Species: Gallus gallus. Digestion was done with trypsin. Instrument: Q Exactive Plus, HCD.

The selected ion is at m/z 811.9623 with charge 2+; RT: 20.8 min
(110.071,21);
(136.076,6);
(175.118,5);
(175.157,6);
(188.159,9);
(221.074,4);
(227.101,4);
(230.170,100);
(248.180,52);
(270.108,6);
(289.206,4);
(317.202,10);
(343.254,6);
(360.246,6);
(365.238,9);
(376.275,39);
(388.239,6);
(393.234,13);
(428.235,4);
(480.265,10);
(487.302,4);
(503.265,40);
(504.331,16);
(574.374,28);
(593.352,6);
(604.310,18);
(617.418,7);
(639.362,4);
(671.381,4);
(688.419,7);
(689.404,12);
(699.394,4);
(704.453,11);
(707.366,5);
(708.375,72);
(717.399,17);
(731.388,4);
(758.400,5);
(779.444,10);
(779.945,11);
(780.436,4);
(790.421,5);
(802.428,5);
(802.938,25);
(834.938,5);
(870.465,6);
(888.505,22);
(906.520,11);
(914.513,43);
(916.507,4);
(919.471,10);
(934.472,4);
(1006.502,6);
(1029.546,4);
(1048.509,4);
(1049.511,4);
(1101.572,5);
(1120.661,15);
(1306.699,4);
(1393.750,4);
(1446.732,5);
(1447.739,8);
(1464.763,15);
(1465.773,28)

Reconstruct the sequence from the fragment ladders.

The precursor sits at m/z 811.9623 with charge 2+, so the neutral mass is 1621.910 Da.

y-ion series, C-terminus onward, starting at 19.018 (water plus a proton):
y1 376.275: +357.257 = K(+229.16)
y2 504.331: +128.056 = Q
y3 617.418: +113.087 = L/I
y4 704.453: +87.035 = S
y ion 906.520: +202.067 = possibly A + M, or D + S
y ion 1120.661: +214.141 = possibly L/I + T
From the final y ion to the whole peptide (MH+): 502.26 = possibly S + W, after taking off the terminal +229.16

Reading from the N-terminal end, the b series starts at a proton (1.007):
b1 317.202: +316.195 = S with the terminal +229.16
b2 388.239: +71.037 = A
b3 503.265: +115.026 = D
b4 604.310: +101.045 = T
b5 717.399: +113.089 = L/I
b ion 919.471: +202.072 = possibly A + M, or D + S
b ion 1006.502: +87.031 = S
Beyond the last b ion, up to the whole peptide (MH+, less water): 598.40 = a gap, not read here

Putting the steps together: (+229.16)-SADTL[202.072 Da]SLQK(+229.16). This is not a full sequence. L = Leu or Ile.

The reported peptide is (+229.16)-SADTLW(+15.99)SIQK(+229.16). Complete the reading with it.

- W(+15.99): calculated 202.074, observed 202.072
Whole peptide: calculated 1621.908 Da, measured 1621.910.

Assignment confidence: fairly high, 90%
Annotation:
- 230.170: cleaved tag
- 289.206: a1
- 317.202: b1
- 360.246: a2
- 376.275: y1
- 388.239: b2
- 487.302: y2-NH3
- 503.265: b3
- 504.331: y2
- 604.310: b4
- 617.418: y3
- 689.404: a5
- 699.394: b5-H2O
- 704.453: y4
- 717.399: b5
- 888.505: y5-H2O
- 906.520: y5
- 919.471: b6
- 1006.502: b7
- 1101.572: b8-H2O
- 1120.661: y7